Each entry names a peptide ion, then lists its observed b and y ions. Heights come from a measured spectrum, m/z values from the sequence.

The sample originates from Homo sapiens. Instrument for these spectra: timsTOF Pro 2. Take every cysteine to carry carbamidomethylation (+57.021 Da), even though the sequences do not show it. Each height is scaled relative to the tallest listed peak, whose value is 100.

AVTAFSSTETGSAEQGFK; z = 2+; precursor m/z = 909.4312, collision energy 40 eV
```
{294.181, 54} y2
{343.198, 80} b4
{351.203, 46} y3
{479.261, 42} y4
{490.266, 100} b5
{577.298, 65} b6
{608.304, 43} y5
{664.330, 48} b7
{679.341, 55} y6
{765.378, 33} b8
{766.373, 29} y7
{823.394, 66} y8
{894.420, 59} b9
{924.442, 23} y9
{995.468, 27} b10
{1052.490, 72} b11
{1053.485, 60} y10
{1139.521, 12} b12
{1154.532, 44} y11
{1210.559, 48} b13
{1241.564, 22} y12
{1328.596, 48} y13
{1475.665, 54} y14
```

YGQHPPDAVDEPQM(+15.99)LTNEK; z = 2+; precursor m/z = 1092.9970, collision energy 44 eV
```
{486.210, 100} b4
{680.315, 96} b6
{866.379, 77} b8
{1080.474, 78} b10
{1209.517, 37} b11
{1694.748, 93} b15
```

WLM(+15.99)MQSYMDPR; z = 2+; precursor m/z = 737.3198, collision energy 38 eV
```
{272.172, 100} y2
{387.199, 24} y3
{578.247, 22} b4
{681.302, 17} y5
{706.305, 16} b5
{768.334, 16} y6
{793.337, 16} b6
{896.393, 8} y7
{1087.441, 15} b8
{1174.469, 1} y9
{1202.468, 9} b9
```

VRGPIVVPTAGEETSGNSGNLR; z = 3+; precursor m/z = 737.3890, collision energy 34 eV
```
{288.203, 34} y2
{402.246, 16} y3
{459.267, 19} y4
{460.290, 34} b9++
{517.747, 59} y10++
{523.335, 13} b5
{524.319, 33} b11++
{546.299, 35} y5
{588.840, 18} b12++
{610.779, 18} y12++
{622.404, 79} b6
{646.297, 51} y13++
{653.362, 44} b13++
{660.342, 27} y6
{703.886, 14} b14++
{717.364, 39} y7
{721.472, 100} b7
{745.348, 48} y15++
{747.402, 36} b15++
{775.912, 18} b16++
{804.396, 35} y8
{905.444, 16} y9
{919.572, 28} b9
{990.609, 27} b10
{1018.524, 26} b21++
{1034.486, 20} y10
{1047.631, 30} b11
{1163.529, 10} y11
{1176.674, 12} b12
{1220.550, 22} y12
{1291.587, 19} y13
{1305.716, 5} b13
{1489.688, 13} y15
```

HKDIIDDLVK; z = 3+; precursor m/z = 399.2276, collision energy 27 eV
```
{266.161, 27} b2
{359.265, 72} y3
{381.188, 64} b3
{474.292, 40} y4
{494.272, 13} b4
{589.319, 100} y5
{702.403, 37} y6
{722.383, 33} b6
{950.494, 34} b8
```

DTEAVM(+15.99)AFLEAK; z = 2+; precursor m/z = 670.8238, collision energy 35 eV
```
{346.124, 70} b3
{347.193, 97} y3
{417.162, 57} b4
{460.277, 86} y4
{516.230, 65} b5
{607.345, 64} y5
{678.382, 58} y6
{734.303, 37} b7
{825.417, 53} y7
{924.486, 19} y8
{995.523, 100} y9
{1124.566, 64} y10
```

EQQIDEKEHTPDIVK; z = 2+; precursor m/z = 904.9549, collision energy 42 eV
```
{386.167, 100} b3
{499.251, 53} b4
{571.345, 73} y5
{614.278, 32} b5
{672.393, 76} y6
{743.321, 43} b6
{809.452, 75} y7
{1195.632, 79} y10
{1423.743, 26} y12
{1450.645, 63} b12
```